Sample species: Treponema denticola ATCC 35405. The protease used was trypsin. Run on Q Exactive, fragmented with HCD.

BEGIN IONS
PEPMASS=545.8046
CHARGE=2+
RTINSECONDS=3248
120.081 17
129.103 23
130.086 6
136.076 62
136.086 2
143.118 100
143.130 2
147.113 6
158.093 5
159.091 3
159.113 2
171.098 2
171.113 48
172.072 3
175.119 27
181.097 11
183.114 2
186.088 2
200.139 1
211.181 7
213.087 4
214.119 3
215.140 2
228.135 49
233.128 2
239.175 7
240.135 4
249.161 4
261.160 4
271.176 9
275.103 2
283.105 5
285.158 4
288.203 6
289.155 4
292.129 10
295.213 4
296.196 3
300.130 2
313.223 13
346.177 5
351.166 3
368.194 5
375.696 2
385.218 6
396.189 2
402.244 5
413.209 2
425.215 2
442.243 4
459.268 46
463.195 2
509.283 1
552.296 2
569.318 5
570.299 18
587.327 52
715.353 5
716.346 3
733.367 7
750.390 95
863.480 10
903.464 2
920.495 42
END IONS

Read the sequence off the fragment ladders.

Precursor record: m/z 545.8046 | charge 2+ | neutral mass 1089.595 Da.

The y series goes from the C-terminus, and its starting value is water plus a proton (19.018):
y1 175.119: +156.101 = R
y2 288.203: +113.084 = L/I
y3 402.244: +114.041 = N
y4 459.268: +57.024 = G
y5 587.327: +128.059 = Q
y6 750.390: +163.063 = Y
y7 863.480: +113.090 = L/I
y8 920.495: +57.015 = G
Final y -> MH+: 170.11 = possibly A + V, or G + L/I (order not shown)

b series, reading in from the N-terminus, initial value a proton (1.007):
b2 171.113: +170.106 = possibly A + V, or G + L/I (order not shown)
b3 228.135: +57.022 = G

From these steps alone: [170.106]GLYQGNLR. L is written for L/I.

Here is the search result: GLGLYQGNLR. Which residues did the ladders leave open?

GL accounts for the 170.106 gap (calc. 170.106).
Its calculated mass is 1089.593 Da, and the precursor gives 1089.595.

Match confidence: high, 99%
Marked peaks: 175.119: y1, 288.203: y2, 402.244: y3, 459.268: y4, 587.327: y5, 750.390: y6, 375.696: y6++, 863.480: y7, 920.495: y8, 171.113: b2, 228.135: b3, 158.093: y1-NH3, 271.176: y2-NH3, 385.218: y3-NH3, 442.243: y4-NH3, 570.299: y5-NH3, 733.367: y6-NH3, 903.464: y8-NH3, 143.118: a2, 200.139: a3, 172.072: internal GN, 186.088: internal QG, 285.158: internal GNL, 292.129: internal YQ, 300.130: internal QGN, 463.195: internal YQGN, 136.076: Imm-Y